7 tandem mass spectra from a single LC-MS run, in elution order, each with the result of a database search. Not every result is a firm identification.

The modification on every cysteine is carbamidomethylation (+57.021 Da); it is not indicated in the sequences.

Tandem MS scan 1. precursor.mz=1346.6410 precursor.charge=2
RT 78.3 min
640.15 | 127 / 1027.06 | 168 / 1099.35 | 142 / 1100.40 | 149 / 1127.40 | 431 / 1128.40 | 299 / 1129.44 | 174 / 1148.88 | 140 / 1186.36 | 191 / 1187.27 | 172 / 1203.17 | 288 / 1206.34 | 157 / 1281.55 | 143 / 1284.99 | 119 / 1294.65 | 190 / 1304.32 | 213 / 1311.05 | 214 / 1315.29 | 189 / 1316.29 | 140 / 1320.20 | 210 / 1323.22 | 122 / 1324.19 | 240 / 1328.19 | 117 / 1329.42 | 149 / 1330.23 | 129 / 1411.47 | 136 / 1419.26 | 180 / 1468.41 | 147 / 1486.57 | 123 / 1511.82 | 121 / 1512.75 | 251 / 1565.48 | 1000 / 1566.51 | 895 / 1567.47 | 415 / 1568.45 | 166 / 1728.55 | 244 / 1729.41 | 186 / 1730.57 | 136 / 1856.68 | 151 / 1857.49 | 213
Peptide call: WPLGWPVGAYPGPQGPYYCGVGADK [strong]
Fragment matches:
640.15 | 127 = b5 / 1027.06 | 168 = y20++ / 1099.35 | 142 = a10 / 1100.40 | 149 = ? / 1127.40 | 431 = b10 / 1128.40 | 299 = b10 M+1 / 1129.44 | 174 = ? / 1148.88 | 140 = y22++ / 1186.36 | 191 = y11 / 1187.27 | 172 = y11 M+1 / 1203.17 | 288 = ? / 1206.34 | 157 = b11-H2O / 1281.55 | 143 = b12 / 1284.99 | 119 = ? / 1294.65 | 190 = ? / 1304.32 | 213 = ? / 1311.05 | 214 = ? / 1315.29 | 189 = ? / 1316.29 | 140 = ? / 1320.20 | 210 = ? / 1323.22 | 122 = ? / 1324.19 | 240 = ? / 1328.19 | 117 = ? / 1329.42 | 149 = ? / 1330.23 | 129 = ? / 1411.47 | 136 = y13 / 1419.26 | 180 = ? / 1468.41 | 147 = y14 / 1486.57 | 123 = ? / 1511.82 | 121 = ? / 1512.75 | 251 = ? / 1565.48 | 1000 = y15 / 1566.51 | 895 = y15 M+1 / 1567.47 | 415 = ? / 1568.45 | 166 = ? / 1728.55 | 244 = y16 / 1729.41 | 186 = y16 M+1 / 1730.57 | 136 = ? / 1856.68 | 151 = y18 / 1857.49 | 213 = y18 M+1

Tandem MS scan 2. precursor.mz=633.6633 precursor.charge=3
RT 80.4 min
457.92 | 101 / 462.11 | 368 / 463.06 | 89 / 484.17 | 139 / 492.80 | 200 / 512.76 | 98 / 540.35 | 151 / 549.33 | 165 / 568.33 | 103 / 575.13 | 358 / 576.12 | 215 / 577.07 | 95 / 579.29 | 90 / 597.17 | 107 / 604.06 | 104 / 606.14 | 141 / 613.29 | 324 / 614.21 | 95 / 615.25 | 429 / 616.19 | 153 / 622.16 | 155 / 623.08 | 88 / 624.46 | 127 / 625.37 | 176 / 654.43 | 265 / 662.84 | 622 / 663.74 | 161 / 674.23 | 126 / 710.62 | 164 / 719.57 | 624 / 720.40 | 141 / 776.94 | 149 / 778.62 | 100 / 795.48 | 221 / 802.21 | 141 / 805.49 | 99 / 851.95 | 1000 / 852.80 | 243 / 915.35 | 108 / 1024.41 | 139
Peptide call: AHSNVFNTLLQVLDDGR [strong]
Fragment matches:
457.92 | 101 = ? / 462.11 | 368 = y4 / 463.06 | 89 = y4 M+1 / 484.17 | 139 = ? / 492.80 | 200 = b9++ / 512.76 | 98 = ? / 540.35 | 151 = b10-H2O++ / 549.33 | 165 = b10++ / 568.33 | 103 = ? / 575.13 | 358 = y5 / 576.12 | 215 = ? / 577.07 | 95 = ? / 579.29 | 90 = ? / 597.17 | 107 = ? / 604.06 | 104 = ? / 606.14 | 141 = ? / 613.29 | 324 = b11++ / 614.21 | 95 = ? / 615.25 | 429 = ? / 616.19 | 153 = ? / 622.16 | 155 = y11++ / 623.08 | 88 = ? / 624.46 | 127 = ? / 625.37 | 176 = ? / 654.43 | 265 = ? / 662.84 | 622 = b12++ / 663.74 | 161 = ? / 674.23 | 126 = y6 / 710.62 | 164 = ? / 719.57 | 624 = b13++ / 720.40 | 141 = ? / 776.94 | 149 = b14++ / 778.62 | 100 = ? / 795.48 | 221 = ? / 802.21 | 141 = y7 / 805.49 | 99 = ? / 851.95 | 1000 = ? / 852.80 | 243 = ? / 915.35 | 108 = y8 / 1024.41 | 139 = ?

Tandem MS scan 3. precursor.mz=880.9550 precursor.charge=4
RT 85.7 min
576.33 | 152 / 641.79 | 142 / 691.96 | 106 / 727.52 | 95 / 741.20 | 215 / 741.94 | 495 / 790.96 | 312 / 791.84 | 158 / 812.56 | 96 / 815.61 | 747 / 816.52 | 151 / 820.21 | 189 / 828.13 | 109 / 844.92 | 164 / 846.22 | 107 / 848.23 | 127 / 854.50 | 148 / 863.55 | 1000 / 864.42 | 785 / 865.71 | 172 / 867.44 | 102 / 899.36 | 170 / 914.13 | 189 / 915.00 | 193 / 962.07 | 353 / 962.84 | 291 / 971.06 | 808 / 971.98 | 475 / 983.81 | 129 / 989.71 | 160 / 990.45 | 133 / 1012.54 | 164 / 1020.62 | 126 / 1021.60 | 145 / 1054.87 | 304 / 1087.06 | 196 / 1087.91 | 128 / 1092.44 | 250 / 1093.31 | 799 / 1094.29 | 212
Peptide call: MNPLVSVLHLYDVVNTPGVTADISHMDTGAVVR [strong]
Fragment matches:
576.33 | 152 = ? / 641.79 | 142 = ? / 691.96 | 106 = b12++ / 727.52 | 95 = ? / 741.20 | 215 = ? / 741.94 | 495 = ? / 790.96 | 312 = b14++ / 791.84 | 158 = ? / 812.56 | 96 = ? / 815.61 | 747 = ? / 816.52 | 151 = ? / 820.21 | 189 = ? / 828.13 | 109 = ? / 844.92 | 164 = ? / 846.22 | 107 = ? / 848.23 | 127 = b15++ or y8 / 854.50 | 148 = b8 / 863.55 | 1000 = y17++ / 864.42 | 785 = ? / 865.71 | 172 = ? / 867.44 | 102 = ? / 899.36 | 170 = ? / 914.13 | 189 = y18++ / 915.00 | 193 = ? / 962.07 | 353 = ? / 962.84 | 291 = ? / 971.06 | 808 = y19++ / 971.98 | 475 = ? / 983.81 | 129 = ? / 989.71 | 160 = y28+++ / 990.45 | 133 = ? / 1012.54 | 164 = ? / 1020.62 | 126 = y20++ / 1021.60 | 145 = ? / 1054.87 | 304 = ? / 1087.06 | 196 = ? / 1087.91 | 128 = ? / 1092.44 | 250 = ? / 1093.31 | 799 = ? / 1094.29 | 212 = ?

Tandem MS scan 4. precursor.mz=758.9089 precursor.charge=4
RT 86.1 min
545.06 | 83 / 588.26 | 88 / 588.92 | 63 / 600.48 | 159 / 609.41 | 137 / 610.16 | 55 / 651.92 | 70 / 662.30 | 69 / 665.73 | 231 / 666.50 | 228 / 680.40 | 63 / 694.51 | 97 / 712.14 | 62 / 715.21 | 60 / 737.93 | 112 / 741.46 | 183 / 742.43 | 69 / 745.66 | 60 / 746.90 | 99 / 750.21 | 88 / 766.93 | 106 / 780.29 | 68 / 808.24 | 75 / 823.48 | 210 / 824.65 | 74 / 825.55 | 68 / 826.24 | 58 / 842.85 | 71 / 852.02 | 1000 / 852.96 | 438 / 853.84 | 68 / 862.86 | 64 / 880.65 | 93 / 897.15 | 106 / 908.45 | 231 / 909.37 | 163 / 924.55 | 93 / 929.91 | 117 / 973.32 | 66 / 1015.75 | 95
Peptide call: YKELQDIITILGLDELSEEDRLTVAR [very strong]
Fragment matches:
545.06 | 83 = y9++ / 588.26 | 88 = y10++ / 588.92 | 63 = ? / 600.48 | 159 = ? / 609.41 | 137 = b10++ / 610.16 | 55 = ? / 651.92 | 70 = ? / 662.30 | 69 = b5 / 665.73 | 231 = ? / 666.50 | 228 = ? / 680.40 | 63 = ? / 694.51 | 97 = b12++ / 712.14 | 62 = ? / 715.21 | 60 = ? / 737.93 | 112 = ? / 741.46 | 183 = ? / 742.43 | 69 = ? / 745.66 | 60 = ? / 746.90 | 99 = ? / 750.21 | 88 = ? / 766.93 | 106 = y13++ / 780.29 | 68 = ? / 808.24 | 75 = ? / 823.48 | 210 = y14++ / 824.65 | 74 = ? / 825.55 | 68 = ? / 826.24 | 58 = ? / 842.85 | 71 = ? / 852.02 | 1000 = y15++ / 852.96 | 438 = ? / 853.84 | 68 = ? / 862.86 | 64 = ? / 880.65 | 93 = ? / 897.15 | 106 = b23+++ / 908.45 | 231 = y16++ / 909.37 | 163 = ? / 924.55 | 93 = ? / 929.91 | 117 = b16++ or b24+++ / 973.32 | 66 = b17++ / 1015.75 | 95 = y18++

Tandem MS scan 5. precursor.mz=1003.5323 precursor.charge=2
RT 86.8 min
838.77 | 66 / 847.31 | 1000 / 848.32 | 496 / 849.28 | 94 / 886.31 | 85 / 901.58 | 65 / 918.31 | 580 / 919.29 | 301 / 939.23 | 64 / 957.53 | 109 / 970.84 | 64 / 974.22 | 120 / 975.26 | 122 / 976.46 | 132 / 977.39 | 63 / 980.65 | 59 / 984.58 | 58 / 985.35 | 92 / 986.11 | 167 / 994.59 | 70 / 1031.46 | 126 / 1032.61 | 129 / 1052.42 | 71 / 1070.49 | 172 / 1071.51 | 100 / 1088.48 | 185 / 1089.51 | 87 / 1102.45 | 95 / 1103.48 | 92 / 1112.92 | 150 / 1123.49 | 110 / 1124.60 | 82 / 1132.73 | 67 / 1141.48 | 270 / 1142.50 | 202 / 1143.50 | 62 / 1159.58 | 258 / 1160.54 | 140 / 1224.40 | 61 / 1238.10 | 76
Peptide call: TTLTAALTMALAPFGNSTPK [weak]
Fragment matches:
838.77 | 66 = ? / 847.31 | 1000 = y8 / 848.32 | 496 = y8 M+1 / 849.28 | 94 = ? / 886.31 | 85 = b9-H2O / 901.58 | 65 = ? / 918.31 | 580 = y9 / 919.29 | 301 = y9 M+1 / 939.23 | 64 = ? / 957.53 | 109 = ? / 970.84 | 64 = ? / 974.22 | 120 = ? / 975.26 | 122 = ? / 976.46 | 132 = ? / 977.39 | 63 = ? / 980.65 | 59 = ? / 984.58 | 58 = ? / 985.35 | 92 = ? / 986.11 | 167 = ? / 994.59 | 70 = precursor-H2O++ / 1031.46 | 126 = y10 / 1032.61 | 129 = ? / 1052.42 | 71 = ? / 1070.49 | 172 = b11-H2O / 1071.51 | 100 = b11-H2O M+1 / 1088.48 | 185 = b11 / 1089.51 | 87 = b11 M+1 / 1102.45 | 95 = y11 / 1103.48 | 92 = ? / 1112.92 | 150 = ? / 1123.49 | 110 = ? / 1124.60 | 82 = ? / 1132.73 | 67 = ? / 1141.48 | 270 = b12-H2O / 1142.50 | 202 = b12-H2O M+1 / 1143.50 | 62 = ? / 1159.58 | 258 = b12 / 1160.54 | 140 = b12 M+1 / 1224.40 | 61 = ? / 1238.10 | 76 = ?

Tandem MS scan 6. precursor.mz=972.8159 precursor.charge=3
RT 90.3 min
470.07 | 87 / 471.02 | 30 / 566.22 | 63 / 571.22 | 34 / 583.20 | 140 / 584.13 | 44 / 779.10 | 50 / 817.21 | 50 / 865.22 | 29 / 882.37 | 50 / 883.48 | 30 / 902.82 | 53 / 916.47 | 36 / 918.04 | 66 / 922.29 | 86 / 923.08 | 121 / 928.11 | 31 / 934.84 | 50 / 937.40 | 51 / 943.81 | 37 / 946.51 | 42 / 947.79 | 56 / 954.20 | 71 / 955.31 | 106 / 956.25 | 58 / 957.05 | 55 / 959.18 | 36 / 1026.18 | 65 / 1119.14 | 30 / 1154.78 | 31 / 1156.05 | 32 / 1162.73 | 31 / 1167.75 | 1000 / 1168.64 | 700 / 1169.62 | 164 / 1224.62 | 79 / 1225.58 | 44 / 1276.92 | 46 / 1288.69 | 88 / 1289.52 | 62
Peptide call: NPEEIPWGQAGAEIVVESTGVFTDKDK [weak]
Fragment matches:
470.07 | 87 = b4 / 471.02 | 30 = b4 M+1 / 566.22 | 63 = b5-NH3 / 571.22 | 34 = ? / 583.20 | 140 = b5 / 584.13 | 44 = b5 M+1 / 779.10 | 50 = ? / 817.21 | 50 = ? / 865.22 | 29 = ? / 882.37 | 50 = ? / 883.48 | 30 = ? / 902.82 | 53 = ? / 916.47 | 36 = ? / 918.04 | 66 = ? / 922.29 | 86 = ? / 923.08 | 121 = b8 / 928.11 | 31 = ? / 934.84 | 50 = ? / 937.40 | 51 = ? / 943.81 | 37 = ? / 946.51 | 42 = ? / 947.79 | 56 = ? / 954.20 | 71 = ? / 955.31 | 106 = ? / 956.25 | 58 = ? / 957.05 | 55 = ? / 959.18 | 36 = ? / 1026.18 | 65 = y20++ / 1119.14 | 30 = y21++ / 1154.78 | 31 = ? / 1156.05 | 32 = b22++ / 1162.73 | 31 = ? / 1167.75 | 1000 = y22++ / 1168.64 | 700 = ? / 1169.62 | 164 = ? / 1224.62 | 79 = ? / 1225.58 | 44 = ? / 1276.92 | 46 = ? / 1288.69 | 88 = y24++ / 1289.52 | 62 = ?

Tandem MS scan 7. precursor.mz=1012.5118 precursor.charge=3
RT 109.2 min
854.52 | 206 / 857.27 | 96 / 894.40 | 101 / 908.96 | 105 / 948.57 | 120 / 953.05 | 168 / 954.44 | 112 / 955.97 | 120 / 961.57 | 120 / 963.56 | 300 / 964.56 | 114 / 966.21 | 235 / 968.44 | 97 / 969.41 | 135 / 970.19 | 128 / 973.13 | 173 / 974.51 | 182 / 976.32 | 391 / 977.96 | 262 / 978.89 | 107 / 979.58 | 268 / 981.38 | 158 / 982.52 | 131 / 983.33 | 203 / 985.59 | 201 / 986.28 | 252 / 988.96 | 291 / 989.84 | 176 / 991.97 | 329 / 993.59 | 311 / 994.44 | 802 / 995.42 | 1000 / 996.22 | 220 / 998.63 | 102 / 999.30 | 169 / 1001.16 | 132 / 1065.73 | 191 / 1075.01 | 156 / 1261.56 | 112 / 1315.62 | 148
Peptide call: FVIDPQTEGMILIGEIGGTAEEDAAAFIK [weak]
Fragment matches:
854.52 | 206 = ? / 857.27 | 96 = ? / 894.40 | 101 = ? / 908.96 | 105 = ? / 948.57 | 120 = ? / 953.05 | 168 = ? / 954.44 | 112 = ? / 955.97 | 120 = ? / 961.57 | 120 = ? / 963.56 | 300 = ? / 964.56 | 114 = ? / 966.21 | 235 = ? / 968.44 | 97 = ? / 969.41 | 135 = ? / 970.19 | 128 = ? / 973.13 | 173 = ? / 974.51 | 182 = ? / 976.32 | 391 = ? / 977.96 | 262 = ? / 978.89 | 107 = ? / 979.58 | 268 = ? / 981.38 | 158 = ? / 982.52 | 131 = ? / 983.33 | 203 = ? / 985.59 | 201 = ? / 986.28 | 252 = ? / 988.96 | 291 = ? / 989.84 | 176 = ? / 991.97 | 329 = ? / 993.59 | 311 = y9 / 994.44 | 802 = ? / 995.42 | 1000 = ? / 996.22 | 220 = ? / 998.63 | 102 = ? / 999.30 | 169 = ? / 1001.16 | 132 = ? / 1065.73 | 191 = ? / 1075.01 | 156 = ? / 1261.56 | 112 = y13-H2O / 1315.62 | 148 = ?

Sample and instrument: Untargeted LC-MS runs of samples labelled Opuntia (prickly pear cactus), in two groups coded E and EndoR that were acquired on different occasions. Digestion protease: trypsin. Precursors were fragmented using CID. Expect fragment mass errors of up to 0.5 m/z.